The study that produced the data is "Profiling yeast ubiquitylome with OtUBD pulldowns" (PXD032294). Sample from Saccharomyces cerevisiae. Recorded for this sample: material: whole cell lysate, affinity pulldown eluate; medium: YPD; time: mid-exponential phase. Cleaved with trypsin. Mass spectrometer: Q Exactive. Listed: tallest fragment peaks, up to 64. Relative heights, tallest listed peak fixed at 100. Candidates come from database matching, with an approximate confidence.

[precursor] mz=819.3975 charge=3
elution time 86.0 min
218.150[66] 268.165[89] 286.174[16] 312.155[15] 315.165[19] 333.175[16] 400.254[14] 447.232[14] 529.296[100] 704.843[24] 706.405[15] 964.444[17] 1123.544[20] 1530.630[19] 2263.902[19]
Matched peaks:
- 218.150: y2
- 268.165: b3-H2O
- 286.174: b3
- 312.155: int PVD
- 315.165: y3-H2O
- 333.175: y3
- 529.296: y5
- 964.444: b16^2
- 1123.544: y10
Assignment: ATLIHEDDFYKHDNEVPVDAK
Confidence: 90%
Lower-ranked matches: none in contention
Modifications: none; Chemical formula: C109H162N28O37; Monoisotopic mass: 2455.1656 Da; Error: +2.1 ppm; Explained intensity: 78%; Backbone bonds with an ion: 5 of 20; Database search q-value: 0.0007; Observed mass: 2455.171 Da; Residues the ladder does not order: A1-L3, I4-K11, H12-V16, P17-V18, A20-K21